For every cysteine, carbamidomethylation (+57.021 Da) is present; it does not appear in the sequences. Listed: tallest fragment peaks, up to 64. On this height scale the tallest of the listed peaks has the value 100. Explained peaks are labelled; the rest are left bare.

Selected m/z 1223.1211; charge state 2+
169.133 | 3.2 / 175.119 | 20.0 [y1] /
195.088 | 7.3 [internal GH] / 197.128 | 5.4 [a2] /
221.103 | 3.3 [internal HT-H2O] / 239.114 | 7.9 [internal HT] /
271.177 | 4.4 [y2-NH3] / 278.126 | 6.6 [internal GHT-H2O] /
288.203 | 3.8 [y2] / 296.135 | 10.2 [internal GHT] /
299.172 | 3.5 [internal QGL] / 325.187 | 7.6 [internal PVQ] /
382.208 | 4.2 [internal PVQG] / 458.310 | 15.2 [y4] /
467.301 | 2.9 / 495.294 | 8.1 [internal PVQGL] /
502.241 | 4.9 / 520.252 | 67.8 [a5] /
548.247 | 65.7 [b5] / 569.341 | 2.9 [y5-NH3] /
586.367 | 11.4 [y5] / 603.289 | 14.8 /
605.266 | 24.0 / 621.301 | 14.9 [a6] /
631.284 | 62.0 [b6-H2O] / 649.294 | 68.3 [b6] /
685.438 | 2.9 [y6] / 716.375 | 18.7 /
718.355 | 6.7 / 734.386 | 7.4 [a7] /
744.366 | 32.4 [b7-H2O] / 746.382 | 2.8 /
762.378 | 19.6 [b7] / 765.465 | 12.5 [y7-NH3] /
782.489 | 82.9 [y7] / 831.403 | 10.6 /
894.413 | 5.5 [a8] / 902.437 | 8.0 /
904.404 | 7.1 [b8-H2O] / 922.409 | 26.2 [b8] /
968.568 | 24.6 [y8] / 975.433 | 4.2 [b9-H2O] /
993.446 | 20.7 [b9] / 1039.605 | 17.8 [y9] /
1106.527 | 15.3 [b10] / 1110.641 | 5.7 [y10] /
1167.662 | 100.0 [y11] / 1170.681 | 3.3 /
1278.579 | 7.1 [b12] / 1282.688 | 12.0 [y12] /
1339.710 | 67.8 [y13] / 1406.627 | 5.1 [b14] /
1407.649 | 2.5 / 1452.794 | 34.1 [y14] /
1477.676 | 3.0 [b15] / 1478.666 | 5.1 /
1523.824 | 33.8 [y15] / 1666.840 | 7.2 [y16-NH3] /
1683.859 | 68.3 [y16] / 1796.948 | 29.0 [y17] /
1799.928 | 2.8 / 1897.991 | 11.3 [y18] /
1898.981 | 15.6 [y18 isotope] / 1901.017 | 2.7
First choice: (pyro)-QIEGHTICALGDGAAWPVQGLIR
Estimated confidence: 99%
Molecular formula: C108H169N31O32S; Calculated mass: 2444.2271 Da; Error: +0.2 ppm; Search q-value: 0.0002; From protein: NADH dehydrogenase [ubiquinone] flavoprotein 1, mitochondrial (Ndufv1, Q91YT0); Protein positions: 418-440; Taxon: Mus musculus; Measured neutral mass: 2444.228 Da

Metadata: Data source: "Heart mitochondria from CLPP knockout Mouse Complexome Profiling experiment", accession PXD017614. The analysed material came from Mus musculus. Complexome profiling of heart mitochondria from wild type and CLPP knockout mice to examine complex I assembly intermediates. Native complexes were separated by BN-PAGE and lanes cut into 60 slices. Protease used: trypsin. Instrument of acquisition: Q Exactive. Note that fragments of known charge are reported as if singly charged.